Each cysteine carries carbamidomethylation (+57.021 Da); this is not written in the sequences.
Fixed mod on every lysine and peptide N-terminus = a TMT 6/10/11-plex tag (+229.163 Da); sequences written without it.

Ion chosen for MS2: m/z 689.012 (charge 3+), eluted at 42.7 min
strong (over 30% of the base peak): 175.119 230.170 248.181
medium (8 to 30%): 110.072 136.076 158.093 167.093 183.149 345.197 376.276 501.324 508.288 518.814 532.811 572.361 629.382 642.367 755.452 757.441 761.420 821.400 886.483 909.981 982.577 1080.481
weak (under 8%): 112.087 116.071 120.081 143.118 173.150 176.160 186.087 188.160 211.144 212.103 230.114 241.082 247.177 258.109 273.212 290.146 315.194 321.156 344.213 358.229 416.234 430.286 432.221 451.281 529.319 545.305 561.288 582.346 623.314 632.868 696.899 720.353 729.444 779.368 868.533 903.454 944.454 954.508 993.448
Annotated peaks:
ion	m/z
y1	175.119
y2	290.146
y6	720.353
y7	821.400
y9	993.448
y10	1080.481
b2	430.286
b3	501.324
b4	572.361
b5	629.382
b6	757.441
b7	886.483
y1-NH3	158.093
a6	729.444
Imm-R-NH3	112.087
intact tag	230.170
Proposed peptide: SLAAGQEVSGDTSTLEDR
Probability correct: 0.99
Calculated mass: 2064.0174 Da | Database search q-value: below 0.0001 | Protein: Acetyl-coenzyme A synthetase (acsA, Q31NI7) | Protein positions: 629-646 | Taxon: Synechococcus elongatus

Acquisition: Sample species: Synechococcus elongatus PCC 7942 = FACHB-805. Sample conditions: strain: PCC 7942. Proteins were proteolysed with trypsin. The spectra were recorded on Q Exactive HF.